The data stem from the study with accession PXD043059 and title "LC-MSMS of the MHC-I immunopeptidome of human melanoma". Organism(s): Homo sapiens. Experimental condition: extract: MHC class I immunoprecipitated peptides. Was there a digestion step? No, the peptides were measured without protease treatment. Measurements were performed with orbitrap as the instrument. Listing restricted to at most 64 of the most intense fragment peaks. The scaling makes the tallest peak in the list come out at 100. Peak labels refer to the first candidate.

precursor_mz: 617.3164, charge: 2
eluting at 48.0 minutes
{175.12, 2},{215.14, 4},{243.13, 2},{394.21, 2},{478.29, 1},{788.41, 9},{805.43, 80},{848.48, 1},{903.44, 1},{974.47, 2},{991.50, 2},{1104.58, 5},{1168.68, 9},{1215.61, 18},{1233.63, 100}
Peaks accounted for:
y1 +R 175.12
y3 +RF 478.29
y6 +PTE 805.43
y8 +AD 991.50
y9 +L 1104.58
b2 +EL 243.13
y6-NH3 788.41
y6-H2O 2+ 394.21
y7-NH3 903.44
y8-NH3 974.47
a2 215.14
parent 1233.63
Peptide: ELADPTERFR 99%
Chemical formula: C53H84N16O18; Calculated mass: 1232.6149 Da; Share of listed intensity explained: 88%; Bonds covered: 5 of 9; Species: Homo sapiens; Precursor neutral mass: 1232.618 Da